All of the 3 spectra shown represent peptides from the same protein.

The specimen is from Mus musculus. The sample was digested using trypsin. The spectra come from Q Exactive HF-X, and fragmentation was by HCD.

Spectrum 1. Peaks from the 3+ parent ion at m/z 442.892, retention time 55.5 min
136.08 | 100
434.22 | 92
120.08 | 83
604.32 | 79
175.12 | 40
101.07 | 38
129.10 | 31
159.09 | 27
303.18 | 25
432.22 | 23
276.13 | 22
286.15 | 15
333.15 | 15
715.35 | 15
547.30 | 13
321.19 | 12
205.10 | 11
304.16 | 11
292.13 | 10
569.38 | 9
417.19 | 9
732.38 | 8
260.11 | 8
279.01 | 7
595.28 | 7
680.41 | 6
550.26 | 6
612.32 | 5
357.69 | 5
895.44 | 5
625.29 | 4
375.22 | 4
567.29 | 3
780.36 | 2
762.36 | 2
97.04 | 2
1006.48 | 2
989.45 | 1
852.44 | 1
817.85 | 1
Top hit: VGFQYQGIMQR
Match confidence: confident, 99%
Other contenders: nothing close
Annotated peaks: 101.07: imm. Q | 120.08: imm. F | 129.10: a2+ | 136.08: imm. Y | 175.12: y1+ | 205.10: int(GF) | 260.11: int(MQ) | 276.13: int(FQ) | 286.15: b3-H2O+ | 292.13: int(QY) | 303.18: y2+ | 304.16: b3+ | 333.15: int(GFQ) | 417.19: y3-NH3+ | 432.22: b4+ | 434.22: y3+ | 547.30: y4+ | 567.29: a5+ | 595.28: b5+ | 604.32: y5+ | 715.35: y6-NH3+ | 732.38: y6+ | 762.36: b7-H2O+ | 780.36: b7+ | 895.44: y7+ | 1006.48: b9-H2O+

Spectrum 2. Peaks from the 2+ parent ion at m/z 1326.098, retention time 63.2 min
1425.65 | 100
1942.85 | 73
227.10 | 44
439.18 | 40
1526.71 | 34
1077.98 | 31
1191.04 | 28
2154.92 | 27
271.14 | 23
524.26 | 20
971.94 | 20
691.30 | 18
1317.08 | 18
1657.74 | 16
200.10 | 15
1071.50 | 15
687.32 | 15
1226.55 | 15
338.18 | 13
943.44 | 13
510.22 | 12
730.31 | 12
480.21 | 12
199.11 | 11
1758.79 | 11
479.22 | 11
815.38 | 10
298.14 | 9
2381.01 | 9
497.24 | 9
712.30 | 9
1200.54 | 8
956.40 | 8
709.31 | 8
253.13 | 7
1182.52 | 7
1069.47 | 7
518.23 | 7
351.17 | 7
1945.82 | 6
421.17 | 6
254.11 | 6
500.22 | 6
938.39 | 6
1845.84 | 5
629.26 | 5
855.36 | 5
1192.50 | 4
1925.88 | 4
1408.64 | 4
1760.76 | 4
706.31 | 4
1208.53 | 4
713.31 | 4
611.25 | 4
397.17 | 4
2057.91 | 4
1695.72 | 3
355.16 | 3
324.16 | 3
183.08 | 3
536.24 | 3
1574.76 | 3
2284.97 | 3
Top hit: QAAPEPDPSTMTPQEQQQYWYR
Match confidence: confident, 99%
Other contenders: nothing close
Annotated peaks: 183.08: b2-NH3+ | 199.11: int(TP) | 200.10: b2+ | 227.10: int(PE) | 253.13: b3-H2O+ | 254.11: b3-NH3+ | 271.14: b3+ | 298.14: int(APE) | 324.16: int(PEP) | 338.18: y2+ | 351.17: b4-NH3+ | 355.16: int(PQE) | 397.17: int(PDPS) | 421.17: int(STMT) | 439.18: int(PEPD) | 479.22: b5-H2O+ | 480.21: b5-NH3+ | 497.24: b5+ | 518.23: int(PSTMT) | 524.26: y3+ | 536.24: int(PEPDP) | 629.26: int(PDPSTM) | 687.32: y4+ | 691.30: b7-H2O+ | 709.31: b7+ | 815.38: y5+ | 943.44: y6+ | 971.94: y15++ | 1069.47: y17-NH3++ | 1071.50: y7+ | 1077.98: y17++ | 1191.04: y19++ | 1200.54: y8+ | 1208.53: b12-H2O+ | 1317.08: precursor-H2O++ | 1408.64: y10-NH3+ | 1425.65: y10+ | 1526.71: y11+ | 1657.74: y12+ | 1758.79: y13+ | 1845.84: y14+ | 2057.91: y16+

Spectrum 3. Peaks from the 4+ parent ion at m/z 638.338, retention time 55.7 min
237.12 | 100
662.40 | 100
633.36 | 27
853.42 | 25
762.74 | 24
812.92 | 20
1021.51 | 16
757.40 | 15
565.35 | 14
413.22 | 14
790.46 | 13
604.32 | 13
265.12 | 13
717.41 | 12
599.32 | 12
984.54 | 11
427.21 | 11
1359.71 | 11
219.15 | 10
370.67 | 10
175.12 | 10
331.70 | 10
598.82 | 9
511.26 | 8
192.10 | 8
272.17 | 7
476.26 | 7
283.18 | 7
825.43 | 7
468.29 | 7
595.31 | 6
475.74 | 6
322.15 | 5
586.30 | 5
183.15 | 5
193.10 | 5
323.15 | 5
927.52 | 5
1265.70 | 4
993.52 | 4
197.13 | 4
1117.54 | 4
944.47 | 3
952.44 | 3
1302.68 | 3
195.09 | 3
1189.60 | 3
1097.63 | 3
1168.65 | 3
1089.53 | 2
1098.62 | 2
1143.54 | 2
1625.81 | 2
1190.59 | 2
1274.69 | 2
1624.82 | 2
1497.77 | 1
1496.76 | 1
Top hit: TYPEERMPLPAPALGHQPPPVPR
Match confidence: confident, 99%
Other contenders: nothing close
Annotated peaks: 175.12: y1+ | 195.09: int(GH) | 197.13: int(PV) | 237.12: a2+ | 265.12: b2+ | 272.17: y2+ | 283.18: y5++ | 323.15: int(GHQ) | 331.70: y6++ | 468.29: y4+ | 476.26: int(PALGH) | 565.35: y5+ | 604.32: int(PALGHQ) | 633.36: y12++ | 662.40: y6+ | 717.41: y14++ | 762.74: y21+++ | 790.46: y7+ | 927.52: y8+ | 984.54: y9+ | 1089.53: a9+ | 1097.63: y10+ | 1117.54: b9+ | 1168.65: y11+ | 1265.70: y12+

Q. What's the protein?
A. YLP motif-containing protein 1 (Ylpm1, Q9R0I7).

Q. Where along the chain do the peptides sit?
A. QAAPEPDPSTMTPQEQQQYWYR (229-250), VGFQYQGIMQR (362-372), TYPEERMPLPAPALGHQPPPVPR (1027-1049).

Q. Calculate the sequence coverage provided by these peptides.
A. 4%, that is 56 of 1386 residues.